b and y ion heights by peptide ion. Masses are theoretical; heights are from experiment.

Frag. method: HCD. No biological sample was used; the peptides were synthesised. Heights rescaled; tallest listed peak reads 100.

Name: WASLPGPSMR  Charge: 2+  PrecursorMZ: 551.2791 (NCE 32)
644.32 100 <y6>
844.43 39 <y8>
345.16 21 <b3>
258.12 19 <b2>
915.47 14 <y9>
322.66 9 <y6++>
757.40 7 <y7>
547.27 6 <y5>
490.24 2 <y4>
175.12 2 <y1>
379.20 1 <y7++>
458.24 1 <y9++>
458.24 1 <b4>
306.16 1 <y2>
796.40 1 <b8>

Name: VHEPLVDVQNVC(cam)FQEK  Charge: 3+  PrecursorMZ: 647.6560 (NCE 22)
711.31 100 <y5>
790.41 98 <b7>
924.42 69 <y7>
889.48 49 <b8>
445.24 42 <b8++>
615.83 37 <b11++>
576.31 36 <b5>
566.29 34 <b10++>
810.38 33 <y6>
395.71 30 <b7++>
526.75 26 <y8++>
675.38 25 <b6>
147.11 23 <y1>
1052.48 22 <y8>
833.41 18 <b14++>
509.27 18 <b9++>
551.28 18 <y4>
897.93 15 <b15++>
462.72 14 <y7++>
1017.54 14 <b9>
366.18 13 <b3>
1131.58 12 <b10>
237.13 10 <b2>
405.69 9 <y6++>

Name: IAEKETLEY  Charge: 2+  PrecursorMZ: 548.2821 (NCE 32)
182.08 100 <y1>
672.36 37 <b6>
185.13 29 <b2>
785.44 28 <b7>
982.47 19 <y8>
914.48 17 <b8>
911.44 15 <y7>
571.31 11 <b5>
782.39 7 <y6>
311.12 6 <y2>
442.27 6 <b4>
314.17 6 <b3>
457.75 2 <b8++>
336.68 1 <b6++>
393.22 1 <b7++>

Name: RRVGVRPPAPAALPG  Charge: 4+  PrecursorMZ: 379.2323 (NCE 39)
173.09 100 <y2>
362.89 31 <b10+++>
579.35 26 <b11++>
386.57 18 <b11+++>
495.31 14 <b9++>
330.54 8 <b9+++>
614.87 7 <b12++>
543.84 6 <b10++>
157.11 4 <b2++>
410.25 3 <b12+++>
459.79 2 <b8++>
306.86 2 <b8+++>
357.21 1 <y4>
362.74 1 <b6++>
274.51 1 <b7+++>
568.37 1 <b5>
313.21 1 <b2>
724.47 1 <b6>

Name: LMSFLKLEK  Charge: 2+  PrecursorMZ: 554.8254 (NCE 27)
864.52 100 <y7>
498.28 30 <y8++>
245.13 28 <b2>
432.76 27 <y7++>
995.56 15 <y8>
777.49 12 <y6>
630.42 10 <y5>
147.11 8 <y1>
517.33 7 <y4>
332.16 6 <b3>
962.54 6 <b8>
389.24 6 <y3>
389.25 6 <y6++>
833.50 3 <b7>
276.16 2 <y2>
479.23 2 <b4>
592.32 2 <b5>
720.41 2 <b6>
481.77 1 <b8++>

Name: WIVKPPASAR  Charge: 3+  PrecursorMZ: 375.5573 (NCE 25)
598.33 100 <y6>
299.67 98 <y6++>
501.28 35 <y5>
300.17 34 <b2>
363.72 28 <y7++>
469.79 21 <y9++>
333.19 14 <y3>
404.23 14 <y4>
726.43 8 <y7>
413.25 7 <y8++>
251.14 6 <y5++>
175.12 4 <y1>
246.16 2 <y2>
825.49 1 <y8>
312.70 1 <b5++>
624.39 1 <b5>
399.24 1 <b3>
361.22 1 <b6++>
167.10 1 <y3++>
527.33 1 <b4>

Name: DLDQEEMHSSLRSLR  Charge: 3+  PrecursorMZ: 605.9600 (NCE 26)
794.38 100 <y13++>
672.84 43 <y11++>
736.87 38 <y12++>
608.32 32 <y10++>
229.12 20 <b2>
543.80 12 <y9++>
478.28 9 <y8++>
344.15 8 <b3>
409.75 8 <y7++>
472.20 3 <b4>
601.25 3 <b5>
175.12 2 <y1>
366.23 1 <y6++>
730.29 1 <b6>
998.39 1 <b8>
861.33 1 <b7>
1085.42 1 <b9>
375.24 1 <y3>
288.20 1 <y2>

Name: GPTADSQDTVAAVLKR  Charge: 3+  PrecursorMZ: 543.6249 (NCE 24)
687.37 100 <y13++>
737.90 99 <y14++>
651.85 90 <y12++>
594.34 39 <y11++>
155.08 34 <b2>
657.44 34 <y6>
256.13 30 <b3>
586.40 20 <y5>
329.22 15 <y6++>
175.12 12 <y1>
515.37 10 <y4>
416.30 9 <y3>
327.17 9 <b4>
550.82 9 <y10++>
442.19 6 <b5>
873.36 6 <b9>
303.21 6 <y2>
378.76 5 <y7++>
486.80 4 <y9++>

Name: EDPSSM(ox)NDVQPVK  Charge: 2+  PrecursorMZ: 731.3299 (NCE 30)
609.30 100 <y11++>
343.23 43 <y3>
1033.50 12 <y9>
147.11 11 <y1>
1120.53 10 <y10>
799.43 10 <y7>
946.47 7 <y8>
570.36 6 <y5>
1217.58 6 <y11>
471.29 4 <y4>
245.08 4 <b2>
685.39 3 <y6>
666.81 3 <y12++>
1119.43 3 <b10>
246.18 2 <y2>
517.25 1 <y9++>
560.77 1 <y10++>
991.37 1 <b9>
892.30 1 <b8>

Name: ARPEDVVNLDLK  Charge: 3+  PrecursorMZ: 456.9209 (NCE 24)
668.34 100 <b6>
602.35 83 <y5>
569.27 81 <b5>
701.42 37 <y6>
260.20 16 <y2>
488.31 12 <y4>
375.22 9 <y3>
767.40 9 <b7>
334.67 8 <b6++>
351.21 6 <y6++>
384.21 5 <b7++>
285.14 5 <b5++>
147.11 5 <y1>
228.15 4 <b2>
454.24 3 <b4>
881.45 3 <b8>
301.68 2 <y5++>
441.23 2 <b8++>
800.49 2 <y7>
497.77 1 <b9++>
571.31 1 <y10++>
244.66 1 <y4++>
400.75 1 <y7++>
915.51 1 <y8>
227.62 1 <b4++>

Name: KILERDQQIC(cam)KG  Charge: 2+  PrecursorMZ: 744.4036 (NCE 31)
1124.64 100 <b9>
364.16 87 <y3>
706.89 75 <b11++>
1011.56 71 <b8>
204.13 63 <y2>
1246.62 49 <y10>
755.44 36 <b6>
1284.67 31 <b10>
883.50 25 <b7>
623.81 25 <y10++>
477.25 23 <y4>
642.84 22 <b10++>
1004.49 20 <y8>
506.28 15 <b8++>
242.19 13 <b2>

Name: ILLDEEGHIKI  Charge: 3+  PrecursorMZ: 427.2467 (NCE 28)
940.47 100 <y8>
527.28 60 <y9++>
227.18 49 <b2>
825.45 40 <y7>
470.74 35 <y8++>
260.20 27 <y2>
696.40 21 <y6>
567.36 20 <y5>
583.82 18 <y10++>
1053.56 12 <y9>
584.33 12 <b5>
413.23 9 <y7++>
373.28 9 <y3>
132.10 6 <y1>
510.34 6 <y4>
907.45 3 <b8>
574.82 2 <b10++>
284.18 2 <y5++>
348.71 2 <y6++>